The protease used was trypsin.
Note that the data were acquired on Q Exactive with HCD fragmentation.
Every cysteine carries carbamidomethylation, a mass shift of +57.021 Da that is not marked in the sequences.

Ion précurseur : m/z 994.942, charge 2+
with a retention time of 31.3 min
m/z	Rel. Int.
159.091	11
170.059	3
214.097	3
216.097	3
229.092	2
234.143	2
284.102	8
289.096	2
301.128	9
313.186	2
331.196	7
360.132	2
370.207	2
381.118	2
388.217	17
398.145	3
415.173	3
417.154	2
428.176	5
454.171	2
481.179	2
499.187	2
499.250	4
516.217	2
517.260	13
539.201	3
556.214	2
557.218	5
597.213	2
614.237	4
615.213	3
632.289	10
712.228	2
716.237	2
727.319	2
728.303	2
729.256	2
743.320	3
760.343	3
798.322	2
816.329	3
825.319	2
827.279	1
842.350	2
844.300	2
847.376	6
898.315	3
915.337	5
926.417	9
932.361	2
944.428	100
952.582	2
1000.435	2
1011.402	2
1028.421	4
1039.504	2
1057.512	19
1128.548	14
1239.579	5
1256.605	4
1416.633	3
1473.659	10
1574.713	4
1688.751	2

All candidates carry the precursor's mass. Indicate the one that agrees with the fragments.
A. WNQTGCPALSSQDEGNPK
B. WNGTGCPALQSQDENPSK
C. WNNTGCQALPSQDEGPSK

Answer: C, WNNTGCQALPSQDEGPSK.

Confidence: 0.99
Ion assignments: y9 at 944.428 | y10 at 1057.512 | y4 at 388.217 | y11 at 1128.548 | y5 at 517.260 | immonium W at 159.091 | y6 at 632.289 | y14 at 1473.659 | y9-H2O at 926.417 | b2 at 301.128 | b2-NH3 at 284.102 | y3 at 331.196 | y8 at 847.376 | y12-NH3 at 1239.579 | internal PSQDE at 557.218 | internal PSQD at 428.176 | b8-NH3 at 915.337 | internal PSQDEG at 614.237 | b9-NH3 at 1028.421 | y5-H2O at 499.250 | y15 at 1574.713 | y12 at 1256.605 | y7 at 760.343 | y13 at 1416.633 | internal NT at 216.097 | y7-NH3 at 743.320 | b3-NH3 at 398.145 | b3 at 415.173 | internal GCQA at 417.154 | y3-H2O at 313.186 | b4 at 516.217 | y10-H2O at 1039.504 | internal NN at 229.092 | b7-NH3 at 844.300 | internal CQ at 289.096 | y16 at 1688.751 | internal CQA at 360.132 | b5-NH3 at 556.214 | y2 at 234.143 | b8 at 932.361 | b4-NH3 at 499.187 | b6-NH3 at 716.237 | y4-H2O at 370.207